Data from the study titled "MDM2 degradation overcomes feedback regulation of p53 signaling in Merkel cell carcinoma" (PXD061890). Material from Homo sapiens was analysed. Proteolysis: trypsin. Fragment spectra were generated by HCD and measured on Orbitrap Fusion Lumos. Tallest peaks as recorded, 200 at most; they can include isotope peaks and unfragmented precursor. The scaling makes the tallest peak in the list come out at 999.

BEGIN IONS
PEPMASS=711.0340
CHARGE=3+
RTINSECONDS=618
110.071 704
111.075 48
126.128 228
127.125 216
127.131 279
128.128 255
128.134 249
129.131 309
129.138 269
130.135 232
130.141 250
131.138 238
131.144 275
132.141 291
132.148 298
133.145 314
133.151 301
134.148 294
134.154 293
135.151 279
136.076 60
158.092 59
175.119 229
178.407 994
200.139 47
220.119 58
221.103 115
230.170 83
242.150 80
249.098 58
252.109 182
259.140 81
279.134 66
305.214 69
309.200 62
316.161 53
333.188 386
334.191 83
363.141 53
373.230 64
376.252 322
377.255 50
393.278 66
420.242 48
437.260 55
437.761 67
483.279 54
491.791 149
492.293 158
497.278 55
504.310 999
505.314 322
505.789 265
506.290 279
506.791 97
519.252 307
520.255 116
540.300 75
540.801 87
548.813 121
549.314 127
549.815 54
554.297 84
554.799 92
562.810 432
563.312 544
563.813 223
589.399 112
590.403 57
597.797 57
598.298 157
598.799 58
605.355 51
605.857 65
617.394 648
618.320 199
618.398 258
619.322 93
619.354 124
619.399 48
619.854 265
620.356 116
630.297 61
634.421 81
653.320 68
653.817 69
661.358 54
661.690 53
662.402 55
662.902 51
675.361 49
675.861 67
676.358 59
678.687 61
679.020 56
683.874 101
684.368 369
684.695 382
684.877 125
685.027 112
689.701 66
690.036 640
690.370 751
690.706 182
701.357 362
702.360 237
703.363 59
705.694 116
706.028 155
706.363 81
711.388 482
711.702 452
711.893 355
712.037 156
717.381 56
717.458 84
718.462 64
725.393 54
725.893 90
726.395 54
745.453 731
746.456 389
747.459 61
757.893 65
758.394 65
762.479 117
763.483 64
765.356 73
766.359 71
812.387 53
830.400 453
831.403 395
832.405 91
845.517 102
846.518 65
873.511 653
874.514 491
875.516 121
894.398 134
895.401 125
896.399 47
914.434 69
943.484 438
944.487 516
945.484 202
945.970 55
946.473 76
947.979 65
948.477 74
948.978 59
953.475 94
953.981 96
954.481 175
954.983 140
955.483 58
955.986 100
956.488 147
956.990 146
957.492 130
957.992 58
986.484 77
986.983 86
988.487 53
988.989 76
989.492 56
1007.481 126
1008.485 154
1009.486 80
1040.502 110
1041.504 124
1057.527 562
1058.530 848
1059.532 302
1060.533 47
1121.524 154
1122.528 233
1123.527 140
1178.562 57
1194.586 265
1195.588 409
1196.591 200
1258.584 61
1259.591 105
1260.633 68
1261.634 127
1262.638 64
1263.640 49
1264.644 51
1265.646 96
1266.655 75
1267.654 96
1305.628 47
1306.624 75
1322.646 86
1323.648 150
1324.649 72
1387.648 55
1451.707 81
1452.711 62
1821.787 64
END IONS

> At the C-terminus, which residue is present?
Arginine [R].

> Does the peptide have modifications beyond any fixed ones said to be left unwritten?
Yes, the peptide bears a TMTpro tag on the N-terminus and oxidation on M10.

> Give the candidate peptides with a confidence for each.
(tmtpro)-AQLQQHNLEM(ox)VGEGTR, probability 0.99

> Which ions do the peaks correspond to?
504.310 = b2 | 745.453 = b4 | 110.071 = imm(H) | 873.511 = b5 | 617.394 = b3 | 1057.527 = y10-CH4SO | 563.312 = b7^2 iso1 | 944.487 = y9-CH4SO iso1 | 874.514 = b5 iso1 | 830.400 = y8-CH4SO | 943.484 = y9-CH4SO | 562.810 = b7^2 | 831.403 = y8-CH4SO iso1 | 746.456 = b4 iso1 | 333.188 = y3 | 701.357 = y7-CH4SO | 376.252 = b1 | 505.314 = b2 iso1 | 133.145 = reporter | 129.131 = reporter | 519.252 = y5 | 133.151 = reporter | 132.148 = reporter | 134.148 = reporter | 134.154 = reporter | 132.141 = reporter | 127.131 = reporter | 506.290 = b6^2 iso1 | 135.151 = reporter | 131.144 = reporter | 129.138 = reporter | 505.789 = b6^2 | 1194.586 = y11-CH4SO | 618.398 = b3 iso1 | 128.128 = reporter | 130.141 = reporter | 128.134 = reporter | 131.138 = reporter | 702.360 = y7-CH4SO iso1 | 130.135 = reporter | 175.119 = y1 | 126.128 = reporter | 563.813 = b7^2 iso2 | 127.125 = reporter | 945.484 = y9-CH4SO iso2 | 618.320 = y6 | 1121.524 = y10 | 1008.485 = y9 iso1 | 894.398 = y8 | 1007.481 = y9 | 895.401 = y8 iso1 | 619.354 = b8^2 | 875.516 = b5 iso2 | 520.255 = y5 iso1 | 589.399 = a3 | 845.517 = a5 | 683.874 = b9^2 | 506.791 = b6^2 iso2 | 619.322 = y6 iso1 | 554.799 = b7-NH3^2 iso1 | 832.405 = y8-CH4SO iso2 | 1322.646 = y12-CH4SO | 717.458 = a4 | 554.297 = b7-NH3^2 | 334.191 = y3 iso1 | 259.140 = y2-NH3 | 1009.486 = y9 iso2 | 765.356 = y7 | 766.359 = y7 iso1 | 305.214 = whole tag | 675.861 = b9-NH3^2 iso1 | 689.701 = precursor-CH4SO^3 | 846.518 = a5 iso1 | 718.462 = a4 iso1 | 1258.584 = y11 | 747.459 = b4 iso2 | 703.363 = y7-CH4SO iso2 | 158.092 = y1-NH3 | 676.358 = b9-NH3^2 iso2 | 590.403 = a3 iso1 | 497.278 = b6-NH3^2 | 316.161 = y3-NH3 | 377.255 = b1 iso1 | 675.361 = b9-NH3^2 | 619.399 = b3 iso2 | 111.075 = imm(H) iso1 | 896.399 = y8 iso2

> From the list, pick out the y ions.
y1, y3, y5, y6, y7, y8, y9, y10 and y11.

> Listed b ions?
b1, b2, b3, b4, b5, b6, b7, b8 and b9.